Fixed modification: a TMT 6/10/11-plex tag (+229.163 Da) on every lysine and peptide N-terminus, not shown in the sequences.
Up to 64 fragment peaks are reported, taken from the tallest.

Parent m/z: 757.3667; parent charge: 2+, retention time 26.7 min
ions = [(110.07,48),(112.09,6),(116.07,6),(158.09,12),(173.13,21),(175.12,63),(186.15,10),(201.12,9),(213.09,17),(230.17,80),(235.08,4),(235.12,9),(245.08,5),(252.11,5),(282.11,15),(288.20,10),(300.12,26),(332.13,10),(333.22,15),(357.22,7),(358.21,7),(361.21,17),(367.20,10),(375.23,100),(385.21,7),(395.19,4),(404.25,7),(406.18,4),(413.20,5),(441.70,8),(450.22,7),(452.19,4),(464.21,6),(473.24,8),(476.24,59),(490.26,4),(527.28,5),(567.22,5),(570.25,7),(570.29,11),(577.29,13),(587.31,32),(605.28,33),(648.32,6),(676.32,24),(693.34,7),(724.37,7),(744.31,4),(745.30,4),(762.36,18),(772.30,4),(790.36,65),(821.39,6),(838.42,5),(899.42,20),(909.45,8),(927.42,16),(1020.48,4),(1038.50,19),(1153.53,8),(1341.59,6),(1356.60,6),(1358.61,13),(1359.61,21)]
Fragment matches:
m/z 175.12: y1
m/z 288.20: y2
m/z 375.23: y3
m/z 490.26: y4
m/z 587.31: y5
m/z 724.37: y6
m/z 838.42: y7
m/z 909.45: y8
m/z 1038.50: y9
m/z 1153.53: y10
m/z 361.21: b1
m/z 476.24: b2
m/z 605.28: b3
m/z 676.32: b4
m/z 790.36: b5
m/z 927.42: b6
m/z 464.21: b6^2
m/z 570.25: b8^2
m/z 158.09: y1-NH3
m/z 357.22: y3-H2O
m/z 358.21: y3-NH3
m/z 473.24: y4-NH3
m/z 570.29: y5-NH3
m/z 821.39: y7-NH3
m/z 1020.48: y9-H2O
m/z 333.22: a1
m/z 577.29: a3
m/z 648.32: a4
m/z 762.36: a5
m/z 899.42: a6
m/z 173.13: internal-SI-CO
m/z 201.12: internal-SI
m/z 213.09: internal-PD
m/z 235.12: internal-HP
m/z 245.08: internal-DE
m/z 252.11: internal-NH
m/z 282.11: internal-PDS-H2O
m/z 300.12: internal-PDS
m/z 413.20: internal-PDSI
m/z 452.19: internal-EANH
m/z 110.07: imm(H)
m/z 112.09: imm(R-NH3)
m/z 230.17: intact tag
Possible peptides:
* MDEANHPDSIR - secure
Theoretical neutral mass: 1512.7194 Da
Share of listed intensity explained: 85%
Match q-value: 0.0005
From protein: Probable aquaporin TIP-type (KIW84_061473, A0A9D4W353)
Organism: Pisum sativum
Order not shown by the fragments: none

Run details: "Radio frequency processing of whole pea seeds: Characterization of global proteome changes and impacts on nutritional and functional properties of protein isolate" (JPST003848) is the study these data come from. This one is from Lathyrus oleraceus subsp. oleraceus. Conditions of this sample: material: seed protein isolate. The digesting enzyme was trypsin. MS2 spectra: HCD, acquired on Q Exactive.